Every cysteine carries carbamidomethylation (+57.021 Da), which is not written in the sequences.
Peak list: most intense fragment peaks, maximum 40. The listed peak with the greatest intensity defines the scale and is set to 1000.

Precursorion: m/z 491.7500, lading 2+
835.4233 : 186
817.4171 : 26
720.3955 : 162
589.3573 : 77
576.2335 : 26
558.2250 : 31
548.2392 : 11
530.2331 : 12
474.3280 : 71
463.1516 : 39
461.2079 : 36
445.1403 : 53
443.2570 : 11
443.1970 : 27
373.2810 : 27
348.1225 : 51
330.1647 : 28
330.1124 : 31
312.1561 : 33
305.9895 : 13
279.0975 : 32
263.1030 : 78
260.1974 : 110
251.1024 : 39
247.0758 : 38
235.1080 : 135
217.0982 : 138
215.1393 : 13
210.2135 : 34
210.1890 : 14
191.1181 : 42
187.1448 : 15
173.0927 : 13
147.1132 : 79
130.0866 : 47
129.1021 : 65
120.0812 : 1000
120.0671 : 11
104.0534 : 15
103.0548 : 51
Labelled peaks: 147.1132 y(1)+ +K; 260.1974 y(2)+ +L; 373.2810 y(3)+ +L; 474.3280 y(4)+ +T; 589.3573 y(5)+ +D; 720.3955 y(6)+ +M; 835.4233 y(7)+ +D; 263.1030 b(2)+ +FD; 129.1021 y(1)-H2O+; 130.0866 y(1)-NH3+; 817.4171 y(7)-H2O+; 235.1080 a(2)+; 187.1448 int. TL-CO; 215.1393 int. TL; 247.0758 int. DM; 312.1561 int. DTL-H2O; 330.1124 int. MDT-H2O; 330.1647 int. DTL; 348.1225 int. MDT; 461.2079 int. MDTL; 463.1516 int. DMDT; 104.0534 imm. M; 120.0812 imm. F
Shortlist: {"FDMDTLLK": "secure"}
Chemical formula: C44H71N9O14S; Calculated mass: 981.4841 Da; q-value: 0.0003; Measured neutral mass: 981.485 Da; Residues the ladder does not order: none

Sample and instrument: Derived from Clostridioides difficile 630. Sample details: strain: 630; material: spores; extract: total spore proteins, urea 8 M. enzyme=trypsin. MS instrument: Q Exactive HF | fragmentation: HCD.